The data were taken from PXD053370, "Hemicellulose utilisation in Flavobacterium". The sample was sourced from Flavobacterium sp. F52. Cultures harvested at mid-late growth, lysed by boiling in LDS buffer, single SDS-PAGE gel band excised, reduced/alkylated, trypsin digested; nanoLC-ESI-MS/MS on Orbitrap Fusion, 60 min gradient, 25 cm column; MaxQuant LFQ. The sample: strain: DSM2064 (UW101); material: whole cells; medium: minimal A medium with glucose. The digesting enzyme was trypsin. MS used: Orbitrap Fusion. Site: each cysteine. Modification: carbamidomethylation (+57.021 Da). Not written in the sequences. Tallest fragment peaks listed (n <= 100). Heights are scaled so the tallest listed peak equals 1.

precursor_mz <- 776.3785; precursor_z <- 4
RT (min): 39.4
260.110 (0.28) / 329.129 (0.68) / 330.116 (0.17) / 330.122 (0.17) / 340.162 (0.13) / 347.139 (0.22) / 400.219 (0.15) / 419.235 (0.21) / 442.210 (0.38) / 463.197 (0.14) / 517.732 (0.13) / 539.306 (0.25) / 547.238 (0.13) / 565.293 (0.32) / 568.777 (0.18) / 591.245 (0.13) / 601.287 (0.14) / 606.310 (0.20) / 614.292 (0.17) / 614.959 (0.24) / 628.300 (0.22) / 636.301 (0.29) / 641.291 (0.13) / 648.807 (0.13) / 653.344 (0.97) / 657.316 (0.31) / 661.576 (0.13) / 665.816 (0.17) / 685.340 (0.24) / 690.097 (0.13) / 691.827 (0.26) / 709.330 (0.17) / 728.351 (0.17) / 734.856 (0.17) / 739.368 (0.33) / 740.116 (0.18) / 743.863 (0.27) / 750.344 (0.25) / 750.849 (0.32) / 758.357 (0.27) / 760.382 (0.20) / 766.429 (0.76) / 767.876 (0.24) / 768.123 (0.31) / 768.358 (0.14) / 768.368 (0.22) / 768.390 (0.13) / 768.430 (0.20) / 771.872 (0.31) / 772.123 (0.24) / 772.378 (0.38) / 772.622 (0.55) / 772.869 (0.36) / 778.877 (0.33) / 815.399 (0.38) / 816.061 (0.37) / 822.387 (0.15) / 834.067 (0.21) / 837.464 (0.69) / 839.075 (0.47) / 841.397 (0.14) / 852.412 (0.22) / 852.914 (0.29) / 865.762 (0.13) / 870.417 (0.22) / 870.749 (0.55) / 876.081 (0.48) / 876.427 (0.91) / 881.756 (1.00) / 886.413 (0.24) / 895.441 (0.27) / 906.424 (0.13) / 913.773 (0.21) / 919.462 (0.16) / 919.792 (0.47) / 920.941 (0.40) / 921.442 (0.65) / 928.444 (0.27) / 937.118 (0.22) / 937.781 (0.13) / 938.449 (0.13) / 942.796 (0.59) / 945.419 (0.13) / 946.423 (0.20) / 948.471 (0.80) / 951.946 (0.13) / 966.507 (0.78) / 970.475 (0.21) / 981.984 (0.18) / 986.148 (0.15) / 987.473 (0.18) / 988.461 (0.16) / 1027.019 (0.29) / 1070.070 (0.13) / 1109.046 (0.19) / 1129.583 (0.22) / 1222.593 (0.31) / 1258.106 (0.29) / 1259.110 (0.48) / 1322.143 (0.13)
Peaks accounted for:
260.110  b2
329.129  b3-18
330.116  b3-17
347.139  b3
400.219  int(SIQA)
419.235  y7^2
442.210  b4-18
539.306  y4
565.293  y9^2
614.292  y15^3
653.344  y5
691.827  b12-17^2
739.368  y18^3
766.429  y6
771.872  parent-18^4
772.123  parent-17^4
772.378  parent-17^4 isotope
778.877  y13^2
815.399  y20^3
822.387  b14-17^2
837.464  y7
839.075  y21^3
852.412  y14^2
852.914  y14^2 isotope
881.756  y22^3
886.413  b15-17^2
919.462  y23^3
919.792  y23^3 isotope
920.941  y15^2
921.442  y15^2 isotope
948.471  y24^3
951.946  b16^2
966.507  y8
970.475  y16^2
987.473  b17^2
1027.019  y17^2
1129.583  y9
1222.593  y20^2
1258.106  y21^2
1322.143  y22^2
Plausible peptides:
1. MQSIQANNYLVHFNQNAYEALNNHLR - confident
Modified residues: none; Elemental formula: C135H204N42O41S; Calculated monoisotopic mass: 3101.4890 Da; Explained intensity: 51%; Cleavages seen: 18 of 25; Observed mass: 3101.485 Da; Stretches of unproven order: M1-Q2, N14-N16, N23-R26